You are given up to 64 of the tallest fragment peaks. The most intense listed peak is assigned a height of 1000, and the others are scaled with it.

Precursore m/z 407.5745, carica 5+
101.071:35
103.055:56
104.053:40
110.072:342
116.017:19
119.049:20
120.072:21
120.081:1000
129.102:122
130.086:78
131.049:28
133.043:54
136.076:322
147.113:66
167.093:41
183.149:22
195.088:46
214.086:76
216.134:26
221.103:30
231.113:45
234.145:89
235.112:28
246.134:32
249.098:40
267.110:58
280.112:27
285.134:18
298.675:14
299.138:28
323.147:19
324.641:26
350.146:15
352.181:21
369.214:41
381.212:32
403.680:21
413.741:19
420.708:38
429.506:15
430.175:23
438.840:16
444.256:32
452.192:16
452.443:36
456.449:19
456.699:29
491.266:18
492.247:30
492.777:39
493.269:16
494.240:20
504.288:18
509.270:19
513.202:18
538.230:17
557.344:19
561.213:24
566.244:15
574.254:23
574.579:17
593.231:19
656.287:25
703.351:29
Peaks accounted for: 147.113 y(1) +K, 234.145 y(2) +S, 381.212 y(3) +F, 509.270 y(4) +Q, 703.351 y(6) +GH, 352.181 y(6)^2, 420.708 y(7)^2 +H, 494.240 y(8)^2 +F, 574.254 y(9)^2 +C(+57.02), 561.213 b(4), 129.102 y(1)-H2O, 130.086 y(1)-NH3, 216.134 y(2)-H2O, 491.266 y(4)-H2O, 492.247 y(4)-NH3, 246.134 y(4)-H2O^2, 231.113 b(2)-CH4SO, 167.093 int(HG-CO), 195.088 int(HG), 249.098 int(EH-H2O), 267.110 int(EH), 285.134 int(FH), 323.147 int(GHQ), 593.231 int(EHYY), 101.071 immonium Q, 104.053 immonium M, 110.072 immonium H, 120.081 immonium F, 133.043 immonium C(cam), 136.076 immonium Y
Best match: FM(+15.99)EHYYC(+57.02)FHGHQFSK, 0.99
Mods: oxidation on M2 and carbamidomethylation on C7
Precursor mass error: +0.6 ppm
Matched intensity: 76%
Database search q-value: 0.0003
Protein match: Hemopexin (hpxa, A0A1S3PQV6)
Position in protein: 207-221
Organism: Salmo salar
Observed mass: 2032.836 Da
Order not shown by the fragments: F1-H4, G10-H11

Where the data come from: Species: Salmo salar. The proteins had been digested by trypsin. The instrument was Q Exactive, and the fragmentation method was HCD.